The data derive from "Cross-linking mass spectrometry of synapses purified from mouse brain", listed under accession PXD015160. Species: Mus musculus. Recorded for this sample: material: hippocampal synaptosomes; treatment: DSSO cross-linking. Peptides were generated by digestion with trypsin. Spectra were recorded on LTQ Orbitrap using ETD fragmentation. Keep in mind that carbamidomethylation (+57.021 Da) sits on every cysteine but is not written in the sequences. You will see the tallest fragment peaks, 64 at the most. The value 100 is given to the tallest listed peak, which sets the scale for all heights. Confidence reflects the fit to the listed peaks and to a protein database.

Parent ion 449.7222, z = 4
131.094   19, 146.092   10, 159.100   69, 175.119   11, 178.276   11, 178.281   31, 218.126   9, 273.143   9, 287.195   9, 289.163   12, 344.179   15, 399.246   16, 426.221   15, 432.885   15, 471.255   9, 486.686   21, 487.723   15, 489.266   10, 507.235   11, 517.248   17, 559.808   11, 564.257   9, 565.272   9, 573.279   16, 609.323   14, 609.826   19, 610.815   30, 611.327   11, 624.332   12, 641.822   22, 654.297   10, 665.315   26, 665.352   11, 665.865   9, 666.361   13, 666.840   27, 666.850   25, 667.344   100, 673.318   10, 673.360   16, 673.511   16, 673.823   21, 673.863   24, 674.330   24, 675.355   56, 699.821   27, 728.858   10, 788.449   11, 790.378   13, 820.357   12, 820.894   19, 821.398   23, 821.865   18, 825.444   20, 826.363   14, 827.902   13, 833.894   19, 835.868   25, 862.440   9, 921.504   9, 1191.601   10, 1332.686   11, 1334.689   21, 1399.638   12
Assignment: GPARDPGGAGGAVTSSSHSK, very likely, 90%
Chemical formula: C72H118N26O28 | Error: -0.7 ppm | Share of listed intensity explained: 20% | Backbone bonds with an ion: 5 of 19 | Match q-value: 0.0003 | Source protein: Protein FAM83H (Fam83h, Q148V8) | Location: 736-755 | Order taken from the database: G1-R4, D5-P6, G8-H18
Peaks accounted for: 131.094 [z1]; 218.126 [z2]; 399.246 [c4]; 565.272 [z13^2]; 611.327 [c6]; 667.344 [c7-H]; 699.821 [z16^2]; 790.378 [c18^2]; 833.894 [c19^2]; 1399.638 [z16+H]